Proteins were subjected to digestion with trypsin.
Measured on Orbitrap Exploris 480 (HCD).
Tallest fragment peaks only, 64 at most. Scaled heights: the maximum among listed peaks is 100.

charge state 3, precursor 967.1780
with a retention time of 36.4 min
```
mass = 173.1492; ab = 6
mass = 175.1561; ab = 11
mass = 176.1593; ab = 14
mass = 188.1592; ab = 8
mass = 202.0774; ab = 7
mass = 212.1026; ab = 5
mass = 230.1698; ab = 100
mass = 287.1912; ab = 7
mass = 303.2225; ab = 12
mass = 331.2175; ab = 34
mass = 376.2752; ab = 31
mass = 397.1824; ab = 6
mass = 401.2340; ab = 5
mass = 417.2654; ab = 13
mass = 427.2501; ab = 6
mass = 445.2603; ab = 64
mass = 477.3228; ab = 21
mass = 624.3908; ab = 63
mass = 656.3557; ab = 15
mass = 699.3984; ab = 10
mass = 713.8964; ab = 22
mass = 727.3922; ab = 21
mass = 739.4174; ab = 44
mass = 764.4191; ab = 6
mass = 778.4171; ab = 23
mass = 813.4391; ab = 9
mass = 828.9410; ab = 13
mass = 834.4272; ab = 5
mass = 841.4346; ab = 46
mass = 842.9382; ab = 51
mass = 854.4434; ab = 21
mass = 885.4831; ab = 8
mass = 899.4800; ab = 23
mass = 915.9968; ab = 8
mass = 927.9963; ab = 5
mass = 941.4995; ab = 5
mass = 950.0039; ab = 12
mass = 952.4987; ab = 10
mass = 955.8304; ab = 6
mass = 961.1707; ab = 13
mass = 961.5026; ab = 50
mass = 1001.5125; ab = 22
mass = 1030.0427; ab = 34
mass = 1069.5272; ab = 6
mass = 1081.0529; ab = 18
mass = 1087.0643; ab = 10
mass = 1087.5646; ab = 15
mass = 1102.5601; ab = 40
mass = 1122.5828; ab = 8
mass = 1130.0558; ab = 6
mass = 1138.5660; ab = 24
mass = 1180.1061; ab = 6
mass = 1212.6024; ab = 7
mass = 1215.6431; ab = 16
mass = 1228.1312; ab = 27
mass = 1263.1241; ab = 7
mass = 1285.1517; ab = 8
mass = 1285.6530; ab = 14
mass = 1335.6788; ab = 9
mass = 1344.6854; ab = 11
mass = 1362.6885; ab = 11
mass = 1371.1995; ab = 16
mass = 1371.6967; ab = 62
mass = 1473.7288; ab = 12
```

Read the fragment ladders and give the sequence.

The precursor m/z of 967.1780 at charge 3+ translates to a neutral mass of 2898.512 Da.

From a start of water plus a proton (19.018), the y ions read from the C-terminal end:
y1 376.2752: +357.2574 = K(+229.16)
y2 477.3228: +101.0476 = T
y3 624.3908: +147.0680 = F
y4 739.4174: +115.0266 = D
y5 854.4434: +115.0260 = D
y6 1001.5125: +147.0691 = F
y7 1102.5601: +101.0476 = T
y8 1215.6431: +113.0830 = L/I
y9 1344.6854: +129.0423 = E
y10 1473.7288: +129.0434 = E
End of the y ladder to MH+: 1425.79 = an unread stretch

b ladder from the N-terminus, baseline proton = 1.007:
b1 331.2175: +330.2102 = T with the terminal +229.16
b2 445.2603: +114.0428 = N
b4 656.3557: +211.0954 = a gap that fits N + P (order open)
b5 727.3922: +71.0365 = A
b6 841.4346: +114.0424 = N
b8 1069.5272: +228.0926 = a gap that fits D + L/I, or E + V, or M + P, or N + N (order open)

From b 1069.5272, y 1473.7288 and the neutral mass: 357.27 = K(+229.16)

Putting the steps together: [TMT6plex]-TN{211.0954}AN{228.0926}K[TMT6plex]EELTFDDFTK[TMT6plex]. This is not a full sequence. Leu and Ile weigh the same, so both are written L.

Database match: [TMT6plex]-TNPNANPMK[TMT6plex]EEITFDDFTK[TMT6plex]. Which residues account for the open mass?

211.0954 = PN (calculated 211.096)
228.0926 = PM (calculated 228.093)
The peptide's calculated mass is 2898.504 Da.

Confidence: almost certain
Annotation: 376.28 [y1], 477.32 [y2], 624.39 [y3], 739.42 [y4], 854.44 [y5], 1001.51 [y6], 1102.56 [y7], 1215.64 [y8], 1344.69 [y9], 1473.73 [y10], 916.00 [y11 2+], 1030.04 [y13 2+], 1087.06 [y14 2+], 1122.58 [y15 2+], 1228.13 [y17 2+], 1285.15 [y18 2+], 331.22 [b1], 445.26 [b2], 656.36 [b4], 727.39 [b5], 841.43 [b6], 1069.53 [b8], 713.90 [b9 2+], 778.42 [b10 2+], 842.94 [b11 2+], 899.48 [b12 2+], 950.00 [b13 2+], 1081.05 [b15 2+], 1138.57 [b16 2+], 427.25 [b2-H2O], 834.43 [b11-NH3 2+], 941.50 [b13-NH3 2+], 1130.06 [b16-NH3 2+], 303.22 [a1], 417.27 [a2], 699.40 [a5], 813.44 [a6], 961.17 [p-H2O 3+], 961.50 [p-NH3 3+], 212.10 [int. NP], 397.18 [int. NPNA], 230.17 [tag ion], 1087.56 [y14 2+ isotope], 1285.65 [y18 2+ isotope]